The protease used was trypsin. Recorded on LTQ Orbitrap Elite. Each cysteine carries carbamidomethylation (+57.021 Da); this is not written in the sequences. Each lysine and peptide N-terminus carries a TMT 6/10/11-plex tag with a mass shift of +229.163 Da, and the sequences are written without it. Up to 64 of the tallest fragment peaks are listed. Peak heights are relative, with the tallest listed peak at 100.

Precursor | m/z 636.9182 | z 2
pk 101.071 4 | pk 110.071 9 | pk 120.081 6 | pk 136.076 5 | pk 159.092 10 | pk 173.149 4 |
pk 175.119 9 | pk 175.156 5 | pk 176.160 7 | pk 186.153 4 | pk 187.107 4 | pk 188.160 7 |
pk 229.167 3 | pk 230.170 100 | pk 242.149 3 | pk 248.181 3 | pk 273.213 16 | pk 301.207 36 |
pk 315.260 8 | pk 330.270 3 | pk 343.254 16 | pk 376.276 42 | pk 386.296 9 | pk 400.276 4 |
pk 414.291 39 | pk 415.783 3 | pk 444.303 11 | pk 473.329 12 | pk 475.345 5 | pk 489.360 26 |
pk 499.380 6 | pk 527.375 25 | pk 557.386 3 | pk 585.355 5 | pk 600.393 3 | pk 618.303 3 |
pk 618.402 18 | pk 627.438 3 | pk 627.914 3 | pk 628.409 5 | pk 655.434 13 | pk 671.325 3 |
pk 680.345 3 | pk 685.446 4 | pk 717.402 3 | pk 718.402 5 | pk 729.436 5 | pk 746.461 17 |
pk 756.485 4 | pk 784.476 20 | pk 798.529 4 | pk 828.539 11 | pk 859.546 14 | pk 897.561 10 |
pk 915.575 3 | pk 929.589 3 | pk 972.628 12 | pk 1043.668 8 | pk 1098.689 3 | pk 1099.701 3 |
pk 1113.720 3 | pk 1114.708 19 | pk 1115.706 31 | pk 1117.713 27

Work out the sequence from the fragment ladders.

Converting the precursor at m/z 636.9182 (2+) to neutral mass gives 1271.822 Da.

From the C-terminus, the y series, with water plus one proton (19.018) as its origin:
y1 376.276: +357.258 = K(+229.16)
y2 489.360: +113.084 = L/I
y3 618.402: +129.042 = E
y4 746.461: +128.059 = Q
y5 859.546: +113.085 = L/I
y6 972.628: +113.082 = L/I
Interval from the last y ion to the full peptide (MH+): 300.20 = A with the terminal +229.16

b-ion ladder, read starting at the N-terminus, from a single proton (1.007):
b1 301.207: +300.200 = A with the terminal +229.16
b2 414.291: +113.084 = L/I
b3 527.375: +113.084 = L/I
b4 655.434: +128.059 = Q
b5 784.476: +129.042 = E
b6 897.561: +113.085 = L/I
How far from the last b ion to MH+ minus water? 357.26 = K(+229.16)

The assignment is ALLQELK, and calculation gives its mass as 1271.822 Da. Telling L from I takes more than these masses.

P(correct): 90%
Fragment annotation: {"imm(Q)": 101.071, "intact tag": 230.170, "internal LQ": 242.149, "a1": 273.213, "b1": 301.207, "y1": 376.276, "a2": 386.296, "b2": 414.291, "y2": 489.360, "a3": 499.380, "b3": 527.375, "y3-H2O": 600.393, "y3": 618.402, "a4": 627.438, "p-H2O^2+": 627.914, "p-NH3^2+": 628.409, "b4": 655.434, "y4-NH3": 729.436, "y4": 746.461, "a5": 756.485, "b5": 784.476, "y5": 859.546, "b6": 897.561, "y6": 972.628}